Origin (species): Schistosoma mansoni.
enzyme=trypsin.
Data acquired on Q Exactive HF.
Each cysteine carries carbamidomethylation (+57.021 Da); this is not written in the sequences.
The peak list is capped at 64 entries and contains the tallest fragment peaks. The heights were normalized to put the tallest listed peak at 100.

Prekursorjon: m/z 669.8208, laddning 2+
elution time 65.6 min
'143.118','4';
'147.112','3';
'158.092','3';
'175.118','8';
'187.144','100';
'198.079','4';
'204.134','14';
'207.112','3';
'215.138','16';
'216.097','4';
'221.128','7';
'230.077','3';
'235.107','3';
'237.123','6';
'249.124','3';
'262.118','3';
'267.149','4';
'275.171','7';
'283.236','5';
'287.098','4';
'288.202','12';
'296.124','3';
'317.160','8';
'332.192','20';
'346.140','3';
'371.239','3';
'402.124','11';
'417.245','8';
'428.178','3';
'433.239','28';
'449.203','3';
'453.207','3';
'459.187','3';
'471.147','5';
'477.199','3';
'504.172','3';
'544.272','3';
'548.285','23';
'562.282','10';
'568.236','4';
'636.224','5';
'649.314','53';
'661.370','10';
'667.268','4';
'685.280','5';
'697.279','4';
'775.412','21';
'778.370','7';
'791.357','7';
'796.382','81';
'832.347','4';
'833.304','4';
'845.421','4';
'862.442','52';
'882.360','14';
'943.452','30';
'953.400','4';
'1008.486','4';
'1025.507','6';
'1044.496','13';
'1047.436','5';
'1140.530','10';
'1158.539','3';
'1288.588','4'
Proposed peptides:
1. (pyro)-QTTYSNIMELR - 99%
Modified residues: cyclisation to pyroglutamate on the N-terminus
Formula: C57H91N15O20S
Explained intensity: 24%
Bonds covered: 8 of 10
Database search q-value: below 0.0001
Precursor neutral mass: 1337.627 Da
Order taken from the database: Q1-T3
Peak assignments:
175.118  y1
288.202  y2
417.245  y3
548.285  y4
661.370  y5
775.412  y6
862.442  y7
1025.507  y8
477.199  b4
791.357  b7
158.092  y1-NH3
845.421  y7-NH3
1008.486  y8-NH3
296.124  b3-H2O
459.187  b4-H2O
449.203  a4